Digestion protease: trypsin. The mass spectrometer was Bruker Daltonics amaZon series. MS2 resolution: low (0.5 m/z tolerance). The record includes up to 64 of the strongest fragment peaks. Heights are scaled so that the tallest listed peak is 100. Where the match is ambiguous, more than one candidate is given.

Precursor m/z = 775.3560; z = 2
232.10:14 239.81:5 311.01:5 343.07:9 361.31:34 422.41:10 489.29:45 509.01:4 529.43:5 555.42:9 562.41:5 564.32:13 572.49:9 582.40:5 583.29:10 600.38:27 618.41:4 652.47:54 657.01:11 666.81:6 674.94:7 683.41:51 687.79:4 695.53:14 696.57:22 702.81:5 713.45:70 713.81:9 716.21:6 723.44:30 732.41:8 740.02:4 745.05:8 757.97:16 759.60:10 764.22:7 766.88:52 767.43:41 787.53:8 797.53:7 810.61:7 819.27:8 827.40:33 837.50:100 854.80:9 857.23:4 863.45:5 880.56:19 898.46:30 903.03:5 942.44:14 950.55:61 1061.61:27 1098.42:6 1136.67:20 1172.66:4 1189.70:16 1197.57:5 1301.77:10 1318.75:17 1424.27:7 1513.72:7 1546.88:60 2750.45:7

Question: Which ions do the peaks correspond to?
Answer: 232.10 = y2; 361.31 = y3; 489.29 = y4; 572.49 = a5; 582.40 = b5-H2O; 583.29 = b5-NH3; 600.38 = b5; 652.47 = y5; 683.41 = y11^2; 695.53 = b6-H2O; 696.57 = b6-NH3; 713.45 = b6; 723.44 = y6; 740.02 = y12^2; 810.61 = b7-NH3; 827.40 = b7; 837.50 = y7; 880.56 = b8-H2O; 898.46 = b8; 950.55 = y8; 1061.61 = b9; 1136.67 = y9; 1172.66 = b10-NH3; 1189.70 = b10; 1301.77 = b11-NH3; 1318.75 = b11

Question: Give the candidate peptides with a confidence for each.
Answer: AINDWINAYQEGR
Match probability: 0.99

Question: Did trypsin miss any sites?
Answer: No.

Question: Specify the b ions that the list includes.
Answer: b5, b6, b7, b8, b9, b10 and b11.

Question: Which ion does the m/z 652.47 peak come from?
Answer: The ion at m/z 652.47 is y5, corresponding to the last 5 residues (YQEGR), charge 1+.

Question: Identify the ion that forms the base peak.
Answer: m/z 837.50 is identified as y7, representing the last 7 residues (NAYQEGR), charge 1+.